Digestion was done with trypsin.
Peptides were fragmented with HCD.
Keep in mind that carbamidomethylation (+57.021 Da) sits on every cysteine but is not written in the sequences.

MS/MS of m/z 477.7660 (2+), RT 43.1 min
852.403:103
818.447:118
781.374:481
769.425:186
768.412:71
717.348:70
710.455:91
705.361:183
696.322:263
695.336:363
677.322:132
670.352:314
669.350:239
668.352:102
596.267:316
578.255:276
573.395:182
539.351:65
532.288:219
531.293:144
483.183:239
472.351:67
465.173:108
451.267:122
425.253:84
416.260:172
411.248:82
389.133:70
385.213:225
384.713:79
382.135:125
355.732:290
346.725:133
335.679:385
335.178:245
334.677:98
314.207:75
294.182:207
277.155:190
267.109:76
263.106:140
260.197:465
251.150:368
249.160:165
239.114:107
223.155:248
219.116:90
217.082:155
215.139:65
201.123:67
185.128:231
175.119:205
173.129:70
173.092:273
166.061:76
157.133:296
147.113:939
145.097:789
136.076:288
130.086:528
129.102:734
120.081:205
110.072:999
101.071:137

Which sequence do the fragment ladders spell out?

A neutral mass of 953.517 Da follows from the precursor at m/z 477.7660 with charge 2+.

y series, read from the C-terminus, beginning at water plus a proton (19.018):
y1 147.113: +128.095 = K
y2 260.197: +113.084 = L/I
y4 472.351: +212.154 = possibly L/I + V (order not shown)
y5 573.395: +101.044 = T
y6 710.455: +137.060 = H
Remainder from the last y ion to MH+: 244.07 = possibly D + E, or M(+15.99) + P (order not shown)

b ions: N-terminus first, starting mass one proton (1.007):
b(n) 382.135: +381.128 = a stretch of undetermined residues
b(n) 483.183: +101.048 = T
b(n) 596.267: +113.084 = L/I
b(n) 695.336: +99.069 = V
Subtract the last b ion from the whole peptide (MH+, less water): 241.18 = possibly K + L/I (order not shown)

That gives (244.07 Da)HTLVLK; these steps do not settle the rest. Any L could be I.

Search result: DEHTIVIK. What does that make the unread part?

Gap 244.07 -> DE (244.070)
The whole peptide comes to 953.518 Da, against 953.517 measured.

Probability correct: 0.99
Identified fragments:
110.072  immonium H
147.113  y1
129.102  y1-H2O
130.086  y1-NH3
260.197  y2
695.336  b6
596.267  b5
355.732  y6++
578.255  b5-H2O
483.183  b4
573.395  y5
217.082  a2
346.725  y6-H2O++
677.322  b6-H2O
382.135  b3
451.267  internal HTIV
465.173  b4-H2O
710.455  y6
411.248  y7-H2O++
314.207  internal TIV
472.351  y4